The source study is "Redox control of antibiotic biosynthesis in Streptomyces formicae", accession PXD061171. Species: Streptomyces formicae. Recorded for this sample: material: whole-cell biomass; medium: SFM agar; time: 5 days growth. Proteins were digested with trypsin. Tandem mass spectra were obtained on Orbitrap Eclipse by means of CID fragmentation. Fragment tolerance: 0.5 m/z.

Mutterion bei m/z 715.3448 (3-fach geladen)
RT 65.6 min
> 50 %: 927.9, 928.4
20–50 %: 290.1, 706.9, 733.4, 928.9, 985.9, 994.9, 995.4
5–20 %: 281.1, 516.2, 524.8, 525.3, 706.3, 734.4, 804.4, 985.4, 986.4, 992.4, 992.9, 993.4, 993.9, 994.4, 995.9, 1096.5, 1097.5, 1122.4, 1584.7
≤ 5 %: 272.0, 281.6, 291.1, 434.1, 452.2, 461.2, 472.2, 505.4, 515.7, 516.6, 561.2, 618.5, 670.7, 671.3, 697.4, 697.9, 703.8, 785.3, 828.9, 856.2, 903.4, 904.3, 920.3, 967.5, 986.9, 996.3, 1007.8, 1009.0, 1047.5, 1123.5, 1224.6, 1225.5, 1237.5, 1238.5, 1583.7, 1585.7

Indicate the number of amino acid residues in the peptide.
15 residues long.

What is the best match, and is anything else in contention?
[TMTpro]-EALDAYEQPFDRDDR
Confidence in the match: confident, 99%

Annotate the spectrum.
y2 (290.1), y4 (561.2), y4++ (281.1), y7 (920.3), y8++ (524.8), y10++ (670.7), y11++ (706.3), y14++ (856.2), b1 (434.1), b2 (505.4), b4 (733.4), b5 (804.4), b6 (967.5), b7 (1096.5), b8 (1224.6), b11 (1583.7), b13++ (928.4), b14++ (985.9), y7-NH3 (903.4), y11-H2O++ (697.4), b4 iso1 (734.4), y7-NH3 iso1 (904.3), b7 iso1 (1097.5)

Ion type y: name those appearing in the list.
y2, y4, y7, y8, y10, y11 and y14.